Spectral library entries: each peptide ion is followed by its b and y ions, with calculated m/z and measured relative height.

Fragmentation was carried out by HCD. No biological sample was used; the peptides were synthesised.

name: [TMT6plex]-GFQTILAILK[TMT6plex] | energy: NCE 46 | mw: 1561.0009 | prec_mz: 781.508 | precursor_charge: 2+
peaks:
287.192=519 b1
376.276=539 y1
434.260=470 b2
489.360=360 y2
562.319=779 b3
602.444=150 y3
663.366=999 b4
673.481=160 y4
776.450=609 b5
786.565=110 y5
889.534=519 b6
899.649=20 y6
960.572=290 b7
1000.697=20 y7
1073.656=40 b8

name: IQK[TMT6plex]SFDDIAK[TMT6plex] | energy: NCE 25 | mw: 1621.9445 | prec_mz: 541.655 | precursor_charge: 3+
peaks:
242.150=140 b2
300.208=170 b3 2+
338.216=20 y4 2+
343.724=60 b4 2+
376.276=410 y1
417.258=70 b5 2+
447.313=999 y2
474.771=170 b6 2+
532.285=500 b7 2+
560.397=190 y3
588.827=170 b8 2+
599.408=90 b3
624.345=50 b9 2+
675.424=250 y4
686.440=40 b4
691.408=330 y8 2+
755.438=30 y9 2+
790.451=509 y5
937.519=30 y6
1024.551=30 y7
1063.562=80 b7

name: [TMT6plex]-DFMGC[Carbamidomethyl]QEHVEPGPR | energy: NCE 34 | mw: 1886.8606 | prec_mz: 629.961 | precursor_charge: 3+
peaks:
175.119=180 y1
272.172=30 y2
329.193=40 y3
345.197=100 b1
396.212=140 y7 2+
426.246=999 y4
492.266=190 b2
555.289=320 y5
604.777=90 y10 2+
617.763=340 b8 2+
623.306=230 b3
633.288=30 y11 2+
654.357=450 y6
667.297=70 b9 2+
680.328=300 b4
731.818=130 b10 2+
791.416=300 y7
808.855=20 b12 2+
840.358=180 b5
857.382=40 b13 2+
920.458=110 y8
968.417=150 b6
1048.517=20 y9
1097.459=260 b7
1265.569=10 y11

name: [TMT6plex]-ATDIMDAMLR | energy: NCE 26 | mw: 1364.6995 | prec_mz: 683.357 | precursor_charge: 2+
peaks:
175.119=290 y1
288.203=20 y2
301.207=120 b1
402.255=40 b2
490.281=999 y4
517.282=579 b3
630.366=90 b4
761.406=30 b5
849.432=370 y7
876.433=909 b6
947.471=150 b7
964.459=40 y8
1065.507=120 y9
1078.511=150 b8
1191.595=160 b9

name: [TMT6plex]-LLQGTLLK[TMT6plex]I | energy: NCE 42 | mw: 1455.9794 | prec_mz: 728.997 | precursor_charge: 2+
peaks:
343.254=999 b1
456.338=529 b2
489.360=430 y2
584.397=300 b3
602.444=270 y3
641.418=180 b4
663.450=100 b8 2+
715.528=100 y4
742.466=350 b5
816.576=60 y5
855.550=230 b6
873.597=220 y6
968.634=150 b7
1001.656=150 y7
1114.740=130 y8

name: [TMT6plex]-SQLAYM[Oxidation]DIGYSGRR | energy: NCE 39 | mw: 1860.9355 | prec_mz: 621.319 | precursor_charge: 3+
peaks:
175.119=519 y1
194.624=40 y3 2+
238.140=10 y4 2+
317.202=70 b1
319.672=30 y5 2+
331.220=20 y2
348.183=150 y6 2+
388.242=30 y3
404.725=999 y7 2+
445.261=410 b2
462.238=70 y8 2+
475.274=40 y4
558.345=450 b3
629.382=749 b4
638.337=50 y5
695.358=180 y6
792.445=220 b5
808.442=70 y7
923.469=30 y8
1054.508=40 b7

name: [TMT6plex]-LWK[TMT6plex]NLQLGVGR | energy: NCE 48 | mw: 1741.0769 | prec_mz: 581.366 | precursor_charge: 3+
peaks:
175.119=849 y1
232.140=280 y2
331.209=100 y3
343.254=999 b1
388.230=430 y4
443.799=410 b3 2+
500.821=879 b4 2+
501.314=749 y5
529.334=350 b2
557.363=280 b5 2+
607.383=200 y9 2+
621.392=170 b6 2+
629.373=170 y6
742.457=200 y7
856.500=240 y8
1000.634=60 b4